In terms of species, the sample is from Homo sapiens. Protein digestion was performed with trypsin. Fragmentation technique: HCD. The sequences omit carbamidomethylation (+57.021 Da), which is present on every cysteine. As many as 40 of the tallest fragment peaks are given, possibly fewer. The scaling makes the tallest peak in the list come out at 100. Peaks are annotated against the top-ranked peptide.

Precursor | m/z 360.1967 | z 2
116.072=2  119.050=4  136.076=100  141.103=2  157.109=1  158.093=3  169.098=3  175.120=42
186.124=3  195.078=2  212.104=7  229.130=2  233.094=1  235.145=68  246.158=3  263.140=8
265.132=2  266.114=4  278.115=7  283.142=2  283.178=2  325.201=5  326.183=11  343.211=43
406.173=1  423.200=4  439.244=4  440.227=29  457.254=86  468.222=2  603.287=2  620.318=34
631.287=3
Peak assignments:
136.076	immonium Y
457.254	y4
235.145	a2
343.211	y3
175.120	y1
620.318	y5
440.227	y4-NH3
326.183	y3-NH3
263.140	b2
212.104	int. NP
278.115	int. YN
325.201	y3-H2O
439.244	y4-H2O
158.093	y1-NH3
169.098	int. PA
246.158	y2
283.142	int. NPA
141.103	int. PA-CO
229.130	y4++
603.287	y5-NH3
157.109	y1-H2O
Candidate sequences:
#1 VYNPAR	99%
Molecular formula: C32H50N10O9
Precursor mass error: +3.6 ppm
Matched intensity: 94%
Bonds covered: 5 of 5
Protein match: Kelch repeat and BTB domain-containing protein 7 (KBTBD7, Q8WVZ9)
Position in protein: 536-541
Observed mass: 718.379 Da